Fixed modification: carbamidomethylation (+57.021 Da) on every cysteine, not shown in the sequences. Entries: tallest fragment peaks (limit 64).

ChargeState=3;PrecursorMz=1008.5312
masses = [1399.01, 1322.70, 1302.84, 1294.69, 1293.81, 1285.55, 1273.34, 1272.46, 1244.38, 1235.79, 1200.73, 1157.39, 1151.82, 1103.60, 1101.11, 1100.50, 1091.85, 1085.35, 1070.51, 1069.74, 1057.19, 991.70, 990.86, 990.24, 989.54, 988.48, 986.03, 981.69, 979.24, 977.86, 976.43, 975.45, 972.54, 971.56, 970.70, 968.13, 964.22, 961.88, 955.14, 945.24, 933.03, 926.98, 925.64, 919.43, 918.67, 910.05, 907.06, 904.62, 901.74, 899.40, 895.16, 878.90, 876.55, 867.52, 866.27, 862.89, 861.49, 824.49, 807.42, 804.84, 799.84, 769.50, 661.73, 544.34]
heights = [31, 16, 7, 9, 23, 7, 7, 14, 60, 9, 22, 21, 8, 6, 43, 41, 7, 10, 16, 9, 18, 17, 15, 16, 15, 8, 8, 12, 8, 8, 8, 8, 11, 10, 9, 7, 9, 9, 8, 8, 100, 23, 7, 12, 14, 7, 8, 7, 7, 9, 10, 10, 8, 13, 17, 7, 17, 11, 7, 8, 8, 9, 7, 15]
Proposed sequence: LNPLVSSLSLYDIANTPGVAADVSHVNTR
Probability correct: 99%
Lower-ranked matches: n/a
Chemical formula: C132H215N37O44
Error: -0.2 ppm
Intensity explained: 45%
Bonds covered: 12 of 28
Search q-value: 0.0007
From protein: Malate dehydrogenase (KP509_16G039200, A0A8T2SYX5)
Protein's organism: Ceratopteris richardii
Peak assignments: 769.50: y_15^2, 804.84: y_16^2, 807.42: b_8-NH3, 824.49: b_8, 861.49: y_17^2, 862.89: y_25^3, 910.05: y_18-H2O^2, 933.03: y_27^3, 1057.19: y_20^2, 1069.74: y_10, 1100.50: y_21^2, 1157.39: y_22^2, 1200.73: y_23^2, 1244.38: y_24^2, 1293.81: y_25^2, 1302.84: b_12, 1322.70: y_13, 1399.01: y_27^2

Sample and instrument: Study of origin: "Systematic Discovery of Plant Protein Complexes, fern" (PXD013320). The origin of the sample is Ceratopteris richardii. Sample details: run type: fraction series; material: frond extract; extract: native extract, size exclusion chromatography. The peptides result from digestion with trypsin. Note that the instrument was Orbitrap Fusion. The fragment scans are low resolution (about ±0.5 m/z).